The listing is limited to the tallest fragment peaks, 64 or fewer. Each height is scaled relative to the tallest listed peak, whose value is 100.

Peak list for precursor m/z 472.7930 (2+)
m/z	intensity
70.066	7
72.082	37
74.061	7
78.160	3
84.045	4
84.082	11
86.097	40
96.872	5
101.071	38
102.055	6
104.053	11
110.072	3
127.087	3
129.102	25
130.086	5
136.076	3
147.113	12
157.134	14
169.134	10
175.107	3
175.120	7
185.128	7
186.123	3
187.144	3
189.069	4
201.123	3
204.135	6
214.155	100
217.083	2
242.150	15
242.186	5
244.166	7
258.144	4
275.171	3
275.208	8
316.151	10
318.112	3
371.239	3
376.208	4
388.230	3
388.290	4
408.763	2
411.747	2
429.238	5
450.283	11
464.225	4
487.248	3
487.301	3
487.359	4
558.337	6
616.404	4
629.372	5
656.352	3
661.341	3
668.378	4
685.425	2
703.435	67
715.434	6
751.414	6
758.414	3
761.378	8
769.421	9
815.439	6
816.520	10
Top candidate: [+57.0215]-AISEVLKK (more likely than not, 80%); else something unlisted (less likely, 20%)
Measured neutral mass: 943.571 Da
Labelled peaks: V immonium (72.082) | E-H2O immonium (84.045) | K-NH3 immonium (84.082) | L/I immonium (86.097) | a1 (101.071) | E immonium (102.055) | y1-H2O (129.102) | y1-NH3 (130.086) | y1 (147.113) | internal IS (201.123) | a2 (214.155) | internal SE (217.083) | b2 (242.150) | internal LK (242.186) | y2 (275.208) | internal SEV (316.151) | y3 (388.290) | y7++ (408.763) | internal ISEV (429.238) | y4 (487.359) | y5 (616.404) | y6-H2O (685.425) | y6 (703.435) | y7 (816.520)

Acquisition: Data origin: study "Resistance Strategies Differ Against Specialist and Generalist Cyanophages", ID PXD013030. Conditions of this sample: organism: Synechococcus; treatment: cyanophage infection. Digest: trypsin. The spectra come from Q Exactive, and fragmentation was by HCD.